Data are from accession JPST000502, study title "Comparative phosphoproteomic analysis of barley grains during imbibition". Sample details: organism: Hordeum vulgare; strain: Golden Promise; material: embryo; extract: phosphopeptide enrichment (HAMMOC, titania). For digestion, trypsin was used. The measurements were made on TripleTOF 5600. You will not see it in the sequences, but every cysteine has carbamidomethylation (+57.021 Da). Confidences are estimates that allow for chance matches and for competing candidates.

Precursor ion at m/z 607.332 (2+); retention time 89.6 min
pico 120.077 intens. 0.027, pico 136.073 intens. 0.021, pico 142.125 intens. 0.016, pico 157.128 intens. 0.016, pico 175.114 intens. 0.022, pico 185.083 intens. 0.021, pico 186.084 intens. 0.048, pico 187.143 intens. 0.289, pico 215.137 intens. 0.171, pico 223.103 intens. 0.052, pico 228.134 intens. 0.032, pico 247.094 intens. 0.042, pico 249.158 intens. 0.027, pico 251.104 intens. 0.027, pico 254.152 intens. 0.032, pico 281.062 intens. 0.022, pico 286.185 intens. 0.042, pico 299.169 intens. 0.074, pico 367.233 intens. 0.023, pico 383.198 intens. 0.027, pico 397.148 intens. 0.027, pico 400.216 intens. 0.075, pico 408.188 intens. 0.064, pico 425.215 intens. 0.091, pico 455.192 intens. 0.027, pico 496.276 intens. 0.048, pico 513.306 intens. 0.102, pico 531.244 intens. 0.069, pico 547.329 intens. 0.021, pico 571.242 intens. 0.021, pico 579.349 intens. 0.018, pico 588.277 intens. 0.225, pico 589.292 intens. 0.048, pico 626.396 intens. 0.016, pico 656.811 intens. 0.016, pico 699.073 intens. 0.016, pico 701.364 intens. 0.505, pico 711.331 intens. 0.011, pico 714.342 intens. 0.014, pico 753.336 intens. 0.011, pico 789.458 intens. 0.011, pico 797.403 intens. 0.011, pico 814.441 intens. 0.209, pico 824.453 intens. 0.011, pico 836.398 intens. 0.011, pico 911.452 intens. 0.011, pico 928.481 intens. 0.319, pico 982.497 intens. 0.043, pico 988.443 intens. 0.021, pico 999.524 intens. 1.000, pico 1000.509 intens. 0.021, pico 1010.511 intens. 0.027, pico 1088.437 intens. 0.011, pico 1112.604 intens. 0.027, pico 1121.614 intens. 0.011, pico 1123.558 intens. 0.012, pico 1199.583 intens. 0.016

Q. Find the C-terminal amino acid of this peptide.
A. It is arginine (R).

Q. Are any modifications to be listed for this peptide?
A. No reportable modification.

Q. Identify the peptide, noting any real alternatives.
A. TLANILYSYR, 99%

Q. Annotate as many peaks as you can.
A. imm. Y 136.073 | a2 187.143 | b2 215.137 | internal NI 228.134 | internal YS 251.104 | internal LAN 299.169 | b4-NH3 383.198 | b4 400.216 | y3-NH3 408.188 | y3 425.215 | b5-NH3 496.276 | b5 513.306 | y4-NH3 571.242 | y4 588.277 | b6 626.396 | y5 701.364 | b7 789.458 | y6 814.441 | y7-NH3 911.452 | y7 928.481 | y8-NH3 982.497 | y8 999.524 | y9 1112.604

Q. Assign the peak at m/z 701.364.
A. The ion y5 gives the peak at m/z 701.364; it corresponds to the last 5 residues (LYSYR), charge 1+.